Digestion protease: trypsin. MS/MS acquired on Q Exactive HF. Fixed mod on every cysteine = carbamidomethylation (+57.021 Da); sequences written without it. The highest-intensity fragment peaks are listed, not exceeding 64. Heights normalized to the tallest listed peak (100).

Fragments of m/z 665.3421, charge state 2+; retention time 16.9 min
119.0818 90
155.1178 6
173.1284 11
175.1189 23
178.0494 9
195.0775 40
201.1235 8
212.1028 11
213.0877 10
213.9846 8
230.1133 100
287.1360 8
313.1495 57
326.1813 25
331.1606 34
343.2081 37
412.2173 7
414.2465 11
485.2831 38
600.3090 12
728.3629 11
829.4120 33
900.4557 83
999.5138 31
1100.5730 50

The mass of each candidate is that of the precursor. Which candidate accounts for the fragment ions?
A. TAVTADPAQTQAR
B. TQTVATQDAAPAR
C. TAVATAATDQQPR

Option B.

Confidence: high, 99%
Peak identities:
173.1284: internal-TV-28
175.1189: y1
201.1235: internal-TV
212.1028: b2-18
213.0877: b2-17
230.1133: b2
313.1495: b3-18
326.1813: y3-17
331.1606: b3
343.2081: y3
412.2173: b4-18
414.2465: y4
485.2831: y5
600.3090: y6
728.3629: y7
829.4120: y8
900.4557: y9
999.5138: y10
1100.5730: y11